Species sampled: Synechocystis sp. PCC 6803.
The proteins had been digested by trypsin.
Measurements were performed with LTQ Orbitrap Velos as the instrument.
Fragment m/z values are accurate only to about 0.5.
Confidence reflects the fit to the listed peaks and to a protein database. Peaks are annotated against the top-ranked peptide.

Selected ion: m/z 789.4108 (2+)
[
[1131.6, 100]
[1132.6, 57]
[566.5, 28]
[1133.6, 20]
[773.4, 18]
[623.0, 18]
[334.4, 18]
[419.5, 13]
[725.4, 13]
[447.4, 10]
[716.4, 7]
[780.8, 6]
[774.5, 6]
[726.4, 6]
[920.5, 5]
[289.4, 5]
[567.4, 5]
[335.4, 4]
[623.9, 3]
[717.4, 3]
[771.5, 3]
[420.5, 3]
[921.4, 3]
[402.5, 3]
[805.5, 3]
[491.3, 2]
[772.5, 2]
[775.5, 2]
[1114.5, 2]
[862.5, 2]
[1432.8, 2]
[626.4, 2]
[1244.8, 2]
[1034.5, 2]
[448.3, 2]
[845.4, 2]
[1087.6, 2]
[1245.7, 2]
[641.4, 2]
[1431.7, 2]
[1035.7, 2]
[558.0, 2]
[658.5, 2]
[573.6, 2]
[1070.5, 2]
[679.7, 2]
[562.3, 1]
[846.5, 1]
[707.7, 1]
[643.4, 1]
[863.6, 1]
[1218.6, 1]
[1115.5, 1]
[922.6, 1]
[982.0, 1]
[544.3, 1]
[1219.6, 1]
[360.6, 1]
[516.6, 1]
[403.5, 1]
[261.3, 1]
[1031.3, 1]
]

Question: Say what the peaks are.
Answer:
491.3  y4
562.3  y5 +A
716.4  y7 +PG
773.4  y8 +G
920.5  y9 +F
1034.5  y10 +N
1131.6  y11 +P
566.5  y11(2+)
1244.8  y12 +L
623.0  y12(2+)
334.4  b3 +YGL
447.4  b4 +L
658.5  b6 +PN
805.5  b7 +F
862.5  b8 +G
1087.6  b11 +PGA
1114.5  y11-17
641.4  b6-17
845.4  b8-17
419.5  a4
448.3  b4 M+1
717.4  y7 M+1
774.5  y8 M+1
846.5  b8-17 M+1
863.6  b8 M+1
921.4  y9 M+1
1035.7  y10 M+1
1115.5  y11-17 M+1
1132.6  y11 M+1
1245.7  y12 M+1

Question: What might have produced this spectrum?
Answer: YGLLPNFGPGAMNVK
Certainty: very high, 99%

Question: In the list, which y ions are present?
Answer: y4, y5, y7, y8, y9, y10, y11 and y12.

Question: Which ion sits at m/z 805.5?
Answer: m/z 805.5 corresponds to b7, i.e. the first 7 residues (YGLLPNF), charge 1+.